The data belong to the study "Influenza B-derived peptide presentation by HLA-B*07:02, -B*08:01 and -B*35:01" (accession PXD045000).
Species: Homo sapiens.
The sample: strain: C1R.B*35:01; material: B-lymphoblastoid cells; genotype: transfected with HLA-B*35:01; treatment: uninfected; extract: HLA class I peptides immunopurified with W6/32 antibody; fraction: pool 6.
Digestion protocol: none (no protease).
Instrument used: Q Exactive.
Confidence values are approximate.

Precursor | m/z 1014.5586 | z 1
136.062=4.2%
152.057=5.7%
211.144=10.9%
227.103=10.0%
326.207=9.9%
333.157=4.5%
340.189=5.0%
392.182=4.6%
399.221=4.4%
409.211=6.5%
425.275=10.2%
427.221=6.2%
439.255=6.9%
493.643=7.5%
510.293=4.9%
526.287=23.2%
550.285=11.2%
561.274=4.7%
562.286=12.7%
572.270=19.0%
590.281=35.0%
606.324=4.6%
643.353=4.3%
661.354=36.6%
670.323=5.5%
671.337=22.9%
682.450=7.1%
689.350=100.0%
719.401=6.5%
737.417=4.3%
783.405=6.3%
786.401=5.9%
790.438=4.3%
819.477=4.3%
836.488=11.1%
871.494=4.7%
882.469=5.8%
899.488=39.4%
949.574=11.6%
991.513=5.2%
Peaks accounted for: 326.207 y3 +PIP, 425.275 y4 +V, 590.281 b5, 689.350 b6 +V, 786.401 b7 +P, 899.488 b8 +I, 211.144 y2-H2O, 572.270 b5-H2O, 671.337 b6-H2O, 562.286 a5, 661.354 a6, 871.494 a8, 392.182 int EYV
Best hit: TEYVPVPIP, probability 0.50 / YPESIVPIP, probability 0.35
The fragments do not clearly separate these candidates.